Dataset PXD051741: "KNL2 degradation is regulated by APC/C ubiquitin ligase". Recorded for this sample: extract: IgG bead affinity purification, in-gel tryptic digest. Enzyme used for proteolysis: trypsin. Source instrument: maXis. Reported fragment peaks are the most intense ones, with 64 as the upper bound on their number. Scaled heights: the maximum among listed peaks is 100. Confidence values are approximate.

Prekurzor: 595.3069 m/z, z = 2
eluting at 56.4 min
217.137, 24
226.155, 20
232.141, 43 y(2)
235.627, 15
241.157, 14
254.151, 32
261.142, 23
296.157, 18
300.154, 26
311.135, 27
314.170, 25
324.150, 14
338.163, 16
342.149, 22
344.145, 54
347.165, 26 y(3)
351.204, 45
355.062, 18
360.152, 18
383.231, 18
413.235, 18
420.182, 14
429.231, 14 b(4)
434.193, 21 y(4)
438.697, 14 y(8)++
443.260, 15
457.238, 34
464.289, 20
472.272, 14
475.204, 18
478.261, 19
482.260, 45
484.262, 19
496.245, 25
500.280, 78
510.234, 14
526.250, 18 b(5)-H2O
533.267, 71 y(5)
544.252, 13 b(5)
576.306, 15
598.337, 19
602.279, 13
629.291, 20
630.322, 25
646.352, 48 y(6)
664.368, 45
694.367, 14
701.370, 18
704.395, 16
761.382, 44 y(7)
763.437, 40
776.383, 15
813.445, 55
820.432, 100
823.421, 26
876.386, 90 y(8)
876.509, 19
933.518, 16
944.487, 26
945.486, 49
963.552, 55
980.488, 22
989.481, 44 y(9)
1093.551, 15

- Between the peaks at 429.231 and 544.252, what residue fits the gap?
  Peak-to-peak difference 115.021; matches aspartate (D), residue mass 115.027.

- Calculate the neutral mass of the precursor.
  Subtract 1.00728 from the m/z and multiply the result by 2: 1188.599 Da.

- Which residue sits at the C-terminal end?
  Arginine [R].

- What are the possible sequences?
  SLLDDIVSN(deam)GR
Confidence: firm
Other contenders: none

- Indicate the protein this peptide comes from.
  Tubulin-folding cofactor D (TFCD, Q8L5R3), residues 49 to 59 (other genes whose proteins hold it: 3).

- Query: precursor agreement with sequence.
  theoretical_mz=595.3066; error=+0.5 ppm.

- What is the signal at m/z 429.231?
  Identity of m/z 429.231: b(4) - the first 4 residues (SLLD), charge 1+.